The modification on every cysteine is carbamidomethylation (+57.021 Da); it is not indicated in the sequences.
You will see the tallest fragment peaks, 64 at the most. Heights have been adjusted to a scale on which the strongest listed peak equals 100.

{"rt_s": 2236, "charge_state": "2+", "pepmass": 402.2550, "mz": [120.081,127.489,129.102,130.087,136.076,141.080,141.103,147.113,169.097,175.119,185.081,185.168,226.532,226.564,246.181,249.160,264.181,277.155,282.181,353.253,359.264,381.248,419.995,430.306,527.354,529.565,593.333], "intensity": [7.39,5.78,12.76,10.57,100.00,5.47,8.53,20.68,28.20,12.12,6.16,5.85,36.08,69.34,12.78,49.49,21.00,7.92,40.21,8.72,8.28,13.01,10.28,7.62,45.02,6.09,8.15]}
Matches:
1. LYPAIVK (0.99)
Matched intensity: 68%; Bond coverage: 5 of 6; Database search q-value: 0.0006; Measured neutral mass: 802.495 Da; Residues the ladder does not order: L1-Y2
Matched peaks: Y immonium = 136.076, a2 = 249.160, y5 = 527.354, internal-PAI = 282.181, internal-PA = 169.097, y5++ = 264.181, y1 = 147.113, internal-PAIV = 381.248, y2 = 246.181, y1-H2O = 129.102, y1-NH3 = 130.087, internal-PA-CO = 141.103, y3 = 359.264, b2 = 277.155, y4 = 430.306

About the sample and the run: The specimen is from Fomitopsis pinicola. The protein sample was treated with trypsin for digestion. The mass spectrometer was Orbitrap Exploris 480.